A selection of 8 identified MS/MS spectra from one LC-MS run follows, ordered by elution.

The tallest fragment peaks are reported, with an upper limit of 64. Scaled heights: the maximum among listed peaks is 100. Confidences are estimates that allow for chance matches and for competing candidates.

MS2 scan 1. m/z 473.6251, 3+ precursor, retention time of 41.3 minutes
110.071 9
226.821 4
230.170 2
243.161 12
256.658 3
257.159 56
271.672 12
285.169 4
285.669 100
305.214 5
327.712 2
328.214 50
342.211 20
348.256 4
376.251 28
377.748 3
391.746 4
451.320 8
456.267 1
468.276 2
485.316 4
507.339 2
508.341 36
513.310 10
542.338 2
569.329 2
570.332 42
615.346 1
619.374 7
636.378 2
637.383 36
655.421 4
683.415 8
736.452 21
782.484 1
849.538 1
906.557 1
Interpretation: (+304.21)-AHGIVEGK(+304.21)
Confidence: confident, 99%
Modified residues: a TMTpro tag on the N-terminus and a TMTpro tag on K8; Matched intensity: 80%
Peak annotations:
b3^2	285.669
b2^2	257.159
b3	570.332
y2	508.341
y3	637.383
b1	376.251
y4	736.452
b4^2	342.211
b2	513.310
imm H	110.071
y1	451.320
b4	683.415
y3-H2O	619.374
cleaved tag	305.214
a4	655.421
a1	348.256
a2	485.316
b5^2	391.746
a3	542.338
y6	906.557
b6^2	456.267
b5	782.484
y5	849.538

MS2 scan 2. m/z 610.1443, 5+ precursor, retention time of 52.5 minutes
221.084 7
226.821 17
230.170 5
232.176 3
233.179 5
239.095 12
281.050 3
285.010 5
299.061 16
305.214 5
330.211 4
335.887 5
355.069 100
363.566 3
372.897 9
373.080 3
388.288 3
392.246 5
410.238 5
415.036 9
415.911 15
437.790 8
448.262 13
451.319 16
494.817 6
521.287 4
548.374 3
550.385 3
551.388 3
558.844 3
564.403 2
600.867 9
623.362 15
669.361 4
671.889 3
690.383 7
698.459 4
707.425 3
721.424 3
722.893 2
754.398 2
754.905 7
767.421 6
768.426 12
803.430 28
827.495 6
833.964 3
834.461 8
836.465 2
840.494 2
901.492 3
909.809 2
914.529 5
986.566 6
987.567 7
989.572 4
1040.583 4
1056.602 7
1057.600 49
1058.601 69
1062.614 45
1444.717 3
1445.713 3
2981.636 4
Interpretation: (+304.21)-K(+304.21)HNQEPVPETEK(+304.21)GEWLGR
Confidence: probable, 90%
Modified residues: a TMTpro tag on the N-terminus, a TMTpro tag on K1 and a TMTpro tag on K12; Matched intensity: 20%
Peak annotations:
y11^2	803.430
b5^2	623.362
b5^3	415.911
b6^3	448.262
b4^3	372.897
b2^2	437.790
y10^2	754.905
y9^2	690.383
b3^2	494.817
cleaved tag	305.214
b3^3	330.211
b7^2	721.424
b6^2	671.889
y13^2	901.492
b4^2	558.844

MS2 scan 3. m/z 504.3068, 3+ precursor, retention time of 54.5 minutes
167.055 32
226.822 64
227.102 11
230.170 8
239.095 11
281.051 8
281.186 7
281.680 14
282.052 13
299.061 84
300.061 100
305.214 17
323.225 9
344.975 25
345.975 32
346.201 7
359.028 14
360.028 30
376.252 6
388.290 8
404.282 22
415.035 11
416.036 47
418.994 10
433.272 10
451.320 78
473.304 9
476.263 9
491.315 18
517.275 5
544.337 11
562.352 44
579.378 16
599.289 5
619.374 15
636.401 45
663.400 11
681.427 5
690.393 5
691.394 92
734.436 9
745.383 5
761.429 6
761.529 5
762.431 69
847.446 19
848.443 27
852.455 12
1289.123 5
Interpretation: (+304.21)-VSAEALGQK(+304.21)
Confidence: confident, 99%
Modified residues: a TMTpro tag on the N-terminus and a TMTpro tag on K9; Matched intensity: 42%
Peak annotations:
b4	691.394
y1	451.320
b5	762.431
y3	636.401
b3	562.352
b1	404.282
b2	491.315
cleaved tag	305.214
y2	579.378
y3-NH3	619.374
y2-NH3^2	281.680
a4	663.400
b3-H2O	544.337
a5	734.436
b2-H2O	473.304

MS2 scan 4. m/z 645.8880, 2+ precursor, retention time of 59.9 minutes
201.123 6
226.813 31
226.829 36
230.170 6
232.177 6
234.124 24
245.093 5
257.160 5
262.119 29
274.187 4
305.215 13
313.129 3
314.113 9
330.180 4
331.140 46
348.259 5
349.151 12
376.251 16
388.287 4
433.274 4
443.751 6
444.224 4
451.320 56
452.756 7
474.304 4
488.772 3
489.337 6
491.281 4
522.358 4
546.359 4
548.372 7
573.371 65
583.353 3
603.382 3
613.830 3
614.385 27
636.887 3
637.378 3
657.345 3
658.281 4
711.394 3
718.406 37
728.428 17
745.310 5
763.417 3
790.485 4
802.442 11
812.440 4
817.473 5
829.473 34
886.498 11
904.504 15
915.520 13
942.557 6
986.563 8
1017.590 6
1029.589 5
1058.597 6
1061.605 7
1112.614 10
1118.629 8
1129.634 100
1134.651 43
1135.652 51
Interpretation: (+304.21)-ALGGDVSIVR
Confidence: confident, 99%
Modified residues: a TMTpro tag on the N-terminus; Matched intensity: 26%
Peak annotations:
y5	573.371
b5	718.406
b1	376.251
b7	904.504
cleaved tag	305.215
y9	915.520
b7-H2O	886.498
y8	802.442
b8	1017.590
b2	489.337
y2-NH3	257.160
a1	348.259
b6	817.473
y2	274.187
b3	546.359
y4	474.304
b4	603.382
precursor-NH3^2	637.378
precursor-H2O^2	636.887

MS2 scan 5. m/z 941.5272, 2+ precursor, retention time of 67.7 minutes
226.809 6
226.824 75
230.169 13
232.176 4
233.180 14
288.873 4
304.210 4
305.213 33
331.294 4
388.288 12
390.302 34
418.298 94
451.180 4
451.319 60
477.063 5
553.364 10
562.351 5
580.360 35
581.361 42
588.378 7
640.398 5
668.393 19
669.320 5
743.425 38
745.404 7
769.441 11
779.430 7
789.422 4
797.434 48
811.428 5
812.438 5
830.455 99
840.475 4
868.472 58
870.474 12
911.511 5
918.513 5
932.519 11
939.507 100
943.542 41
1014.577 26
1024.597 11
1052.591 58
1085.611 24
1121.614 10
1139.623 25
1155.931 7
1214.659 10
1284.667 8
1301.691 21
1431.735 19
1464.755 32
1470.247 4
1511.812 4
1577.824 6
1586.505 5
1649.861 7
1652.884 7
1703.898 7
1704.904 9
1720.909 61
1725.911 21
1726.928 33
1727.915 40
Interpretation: (+304.21)-LYSEAAISYEK(+304.21)
Confidence: confident, 99%
Modified residues: a TMTpro tag on the N-terminus and a TMTpro tag on K11; Matched intensity: 72%
Peak annotations:
b6	939.507
y4	830.455
b1	418.298
y1	451.319
b7	1052.591
b5	868.472
b4	797.434
b2	581.361
y5	943.542
y3	743.425
y2	580.360
a1	390.302
cleaved tag	305.213
y10	1464.755
y6	1014.577
b8	1139.623
y7	1085.611
y9	1301.691
b10	1431.735
b3	668.393
a4	769.441
a7	1024.597
precursor-H2O^2	932.519
a2	553.364
y8	1214.659
b8-H2O	1121.614
b9-H2O	1284.667
b4-H2O	779.430
y2-H2O	562.351
a6	911.511
y4-H2O	812.438
a3	640.398
a5	840.475
int(YSEA)	451.180

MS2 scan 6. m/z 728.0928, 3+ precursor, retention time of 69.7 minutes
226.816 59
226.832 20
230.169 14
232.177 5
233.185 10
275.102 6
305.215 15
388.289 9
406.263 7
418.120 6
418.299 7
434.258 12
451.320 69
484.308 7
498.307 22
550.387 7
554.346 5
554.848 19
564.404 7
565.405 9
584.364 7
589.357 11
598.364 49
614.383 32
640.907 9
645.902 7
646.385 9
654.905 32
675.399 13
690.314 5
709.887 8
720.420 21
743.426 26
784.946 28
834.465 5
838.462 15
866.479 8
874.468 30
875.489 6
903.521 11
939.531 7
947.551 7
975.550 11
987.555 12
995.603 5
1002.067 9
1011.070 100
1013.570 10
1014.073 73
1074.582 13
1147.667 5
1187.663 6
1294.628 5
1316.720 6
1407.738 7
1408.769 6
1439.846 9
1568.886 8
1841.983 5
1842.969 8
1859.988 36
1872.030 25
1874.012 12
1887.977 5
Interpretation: (+304.21)-EK(+304.21)ELSLMEYK(+304.21)
Confidence: confident, 99%
Modified residues: a TMTpro tag on the N-terminus, a TMTpro tag on K2 and a TMTpro tag on K10; Matched intensity: 43%
Peak annotations:
y1	451.320
b5^2	598.364
b6^2	654.905
y2	614.383
y4	874.468
b8^2	784.946
y3	743.426
b3^2	498.307
b7^2	720.420
b4^2	554.848
cleaved tag	305.215
y6	1074.582
b1	434.258
y5	987.555
b5-H2O^2	589.357
b7	1439.846
b9^2	866.479
b8	1568.886
b6-H2O^2	645.902
a1	406.263
y7	1187.663
y8	1316.720
b3	995.603

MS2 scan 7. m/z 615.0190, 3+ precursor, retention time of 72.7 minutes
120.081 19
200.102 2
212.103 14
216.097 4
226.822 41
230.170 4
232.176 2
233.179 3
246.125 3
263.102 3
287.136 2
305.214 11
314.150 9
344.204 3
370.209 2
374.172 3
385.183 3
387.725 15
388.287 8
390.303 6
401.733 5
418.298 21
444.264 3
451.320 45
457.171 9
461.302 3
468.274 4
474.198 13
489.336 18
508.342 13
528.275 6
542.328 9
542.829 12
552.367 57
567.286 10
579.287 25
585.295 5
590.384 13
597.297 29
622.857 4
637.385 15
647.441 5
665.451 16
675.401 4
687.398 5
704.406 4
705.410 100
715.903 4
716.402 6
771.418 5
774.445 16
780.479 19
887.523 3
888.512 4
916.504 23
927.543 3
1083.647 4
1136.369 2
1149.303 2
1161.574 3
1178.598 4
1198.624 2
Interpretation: (+304.21)-LATDPNFDLTK(+304.21)
Confidence: confident, 99%
Modified residues: a TMTpro tag on the N-terminus and a TMTpro tag on K11; Matched intensity: 56%
Peak annotations:
b4	705.410
y2	552.367
y1	451.320
b6	916.504
b1	418.298
y4	780.479
imm F	120.081
b2	489.336
y3	665.451
int(PN)	212.103
b3	590.384
int(DPNF)	474.198
cleaved tag	305.214
a1	390.303
b4-H2O	687.398
y3-H2O	647.441
b8	1178.598
a6	888.512
y5	927.543
int(FD)	263.102
b8-NH3	1161.574

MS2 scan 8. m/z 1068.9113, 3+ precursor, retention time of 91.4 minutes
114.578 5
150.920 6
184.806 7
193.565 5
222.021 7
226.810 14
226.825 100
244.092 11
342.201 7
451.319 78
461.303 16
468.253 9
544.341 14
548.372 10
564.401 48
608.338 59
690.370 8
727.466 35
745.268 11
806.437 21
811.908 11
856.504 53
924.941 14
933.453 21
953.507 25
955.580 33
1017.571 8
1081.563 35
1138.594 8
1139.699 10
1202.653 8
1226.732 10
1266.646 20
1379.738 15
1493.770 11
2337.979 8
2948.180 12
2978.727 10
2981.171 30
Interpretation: (+304.21)-GVM(+15.99)PTFQGQLNENELSALVEYIK(+304.21)
Confidence: confident, 99%
Modified residues: a TMTpro tag on the N-terminus, oxidation on M3 and a TMTpro tag on K23; Matched intensity: 65%
Peak annotations:
y1	451.319
b3	608.338
y4	856.504
y2	564.401
b7	1081.563
y3	727.466
y5	955.580
b6	953.507
b5	806.437
b9	1266.646
b2	461.303
b10	1379.738
b3-CH4SO	544.341
int(NE)	244.092
b11	1493.770
y8	1226.732
y7	1139.699
b8	1138.594
b9-CH4SO	1202.653
b7-CH4SO	1017.571
int(LVE)	342.201

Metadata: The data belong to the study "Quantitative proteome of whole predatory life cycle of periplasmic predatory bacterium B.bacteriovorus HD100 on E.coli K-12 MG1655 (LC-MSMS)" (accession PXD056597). The sample material stems from Bdellovibrio bacteriovorus HD100. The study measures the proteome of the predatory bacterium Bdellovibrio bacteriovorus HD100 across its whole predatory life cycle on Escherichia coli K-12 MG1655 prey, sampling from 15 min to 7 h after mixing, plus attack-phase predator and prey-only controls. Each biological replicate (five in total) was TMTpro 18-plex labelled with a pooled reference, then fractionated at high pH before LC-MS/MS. Conditions of this sample: strain: HD100 and K-12 MG1655; material: cell pellet; genotype: wild type; medium: Ca/HEPES buffer. The proteins underwent trypsin digestion. The peptides were measured on Orbitrap Fusion Lumos.